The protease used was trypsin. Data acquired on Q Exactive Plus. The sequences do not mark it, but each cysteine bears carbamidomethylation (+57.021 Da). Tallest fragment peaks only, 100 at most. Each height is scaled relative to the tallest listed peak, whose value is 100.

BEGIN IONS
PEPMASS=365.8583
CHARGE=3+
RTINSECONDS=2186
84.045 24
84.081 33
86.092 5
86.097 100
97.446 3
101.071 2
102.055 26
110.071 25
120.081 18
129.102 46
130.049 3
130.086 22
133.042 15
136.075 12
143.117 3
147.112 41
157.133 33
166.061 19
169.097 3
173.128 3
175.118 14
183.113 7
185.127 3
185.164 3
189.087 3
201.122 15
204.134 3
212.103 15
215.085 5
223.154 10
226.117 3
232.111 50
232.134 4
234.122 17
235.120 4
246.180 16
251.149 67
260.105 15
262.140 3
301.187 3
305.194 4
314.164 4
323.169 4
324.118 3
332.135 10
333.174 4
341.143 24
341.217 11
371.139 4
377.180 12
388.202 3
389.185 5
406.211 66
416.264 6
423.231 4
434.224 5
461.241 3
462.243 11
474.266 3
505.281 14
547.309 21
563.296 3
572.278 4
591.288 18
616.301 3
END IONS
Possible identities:
- LHPNEVCVK (prob. 99%)
PTMs: only the fixed ones; Elemental formula: C47H78N14O14S; Theoretical neutral mass: 1094.5543 Da; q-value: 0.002
Peak annotations: 84.045 (E-H2O immonium), 84.081 (K-NH3 immonium), 86.097 (L/I immonium), 102.055 (E immonium), 110.071 (H immonium), 129.102 (y1-H2O), 130.086 (y1-NH3), 133.042 (C(cam) immonium), 147.112 (y1), 212.103 (internal PN), 223.154 (a2), 232.111 (internal VC-CO), 235.120 (internal HP), 246.180 (y2), 251.149 (b2), 260.105 (internal VC), 341.143 (internal PNE), 388.202 (y3-H2O), 389.185 (y3-NH3), 406.211 (y3), 462.243 (b4), 505.281 (y4), 563.296 (a5), 591.288 (b5)